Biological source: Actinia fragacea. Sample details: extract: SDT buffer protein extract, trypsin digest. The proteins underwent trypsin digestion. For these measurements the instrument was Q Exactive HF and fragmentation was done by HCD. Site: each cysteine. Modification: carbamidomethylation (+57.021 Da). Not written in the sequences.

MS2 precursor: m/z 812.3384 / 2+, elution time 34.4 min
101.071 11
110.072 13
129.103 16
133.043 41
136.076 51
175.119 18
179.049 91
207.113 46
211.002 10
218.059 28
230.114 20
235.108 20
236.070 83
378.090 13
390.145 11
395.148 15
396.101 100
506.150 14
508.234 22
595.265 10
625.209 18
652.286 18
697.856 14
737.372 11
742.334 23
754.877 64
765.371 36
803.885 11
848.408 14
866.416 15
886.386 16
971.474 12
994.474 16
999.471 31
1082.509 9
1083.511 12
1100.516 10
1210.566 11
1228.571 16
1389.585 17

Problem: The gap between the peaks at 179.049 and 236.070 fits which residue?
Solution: Subtraction gives 57.021, which matches the residue mass of glycine (G) (57.021).

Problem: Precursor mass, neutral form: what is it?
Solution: Applying (m/z − 1.00728) × 2 yields 1622.662 Da.

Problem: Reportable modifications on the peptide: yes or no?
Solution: No modifications to list.

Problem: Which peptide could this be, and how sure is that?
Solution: YAPCHLSGITQCGC, very high

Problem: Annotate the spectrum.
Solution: immonium Q 101.071, immonium H 110.072, immonium C(cam) 133.043, immonium Y 136.076, y(1) 179.049, a(2) 207.113, y(2)-H2O 218.059, int. TQ 230.114, b(2) 235.108, y(2) 236.070, y(3)-H2O 378.090, int. TQC 390.145, int. PCH 395.148, y(3) 396.101, y(4)-H2O 506.150, int. PCHL 508.234, int. PCHLS 595.265, y(5) 625.209, int. PCHLSG 652.286, b(6) 742.334, b(8) 886.386, a(9) 971.474, b(9) 999.471, b(10)-H2O 1082.509, b(10)-H2O isotope 1083.511, b(10) 1100.516, b(11)-H2O 1210.566, b(11) 1228.571